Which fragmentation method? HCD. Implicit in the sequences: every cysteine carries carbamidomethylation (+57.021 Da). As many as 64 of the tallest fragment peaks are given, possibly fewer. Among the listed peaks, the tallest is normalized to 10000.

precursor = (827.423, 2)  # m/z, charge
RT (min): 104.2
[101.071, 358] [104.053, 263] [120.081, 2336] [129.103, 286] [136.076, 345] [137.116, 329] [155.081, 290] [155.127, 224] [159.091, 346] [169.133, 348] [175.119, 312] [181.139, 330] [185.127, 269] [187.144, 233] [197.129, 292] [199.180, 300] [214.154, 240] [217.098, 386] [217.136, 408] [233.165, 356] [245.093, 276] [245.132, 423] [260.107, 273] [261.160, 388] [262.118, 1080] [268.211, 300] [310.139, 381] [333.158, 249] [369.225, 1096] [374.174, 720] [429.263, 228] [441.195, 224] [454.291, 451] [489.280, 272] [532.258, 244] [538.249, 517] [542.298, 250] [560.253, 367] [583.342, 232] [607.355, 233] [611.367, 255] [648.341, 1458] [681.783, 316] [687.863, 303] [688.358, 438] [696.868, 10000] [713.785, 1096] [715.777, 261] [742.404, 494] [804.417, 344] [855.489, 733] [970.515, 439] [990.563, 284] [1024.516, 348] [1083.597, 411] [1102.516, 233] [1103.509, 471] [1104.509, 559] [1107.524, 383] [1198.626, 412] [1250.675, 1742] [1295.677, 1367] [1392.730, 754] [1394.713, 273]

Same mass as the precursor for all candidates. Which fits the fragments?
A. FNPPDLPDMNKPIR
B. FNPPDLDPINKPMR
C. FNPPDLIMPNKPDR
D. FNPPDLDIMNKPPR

Selected: D, FNPPDLDIMNKPPR. b and y ions matched: 10 for A, 11 for B, 10 for C and 14 for D.

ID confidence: very strong
Assigned peaks: 104.05 imm(M) | 120.08 imm(F) | 175.12 y1 | 217.14 internal IM-CO | 245.09 b2-NH3 | 245.13 internal IM | 262.12 b2 | 310.14 internal PPD | 369.23 y3 | 441.20 internal PDLD | 538.25 internal PPDLD | 542.30 y9^2+ | 611.37 y5 | 648.34 y11^2+ | 687.86 y12-H2O^2+ | 688.36 y12-NH3^2+ | 696.87 y12^2+ | 742.40 y6 | 855.49 y7 | 970.52 y8 | 1083.60 y9 | 1198.63 y10 | 1295.68 y11 | 1392.73 y12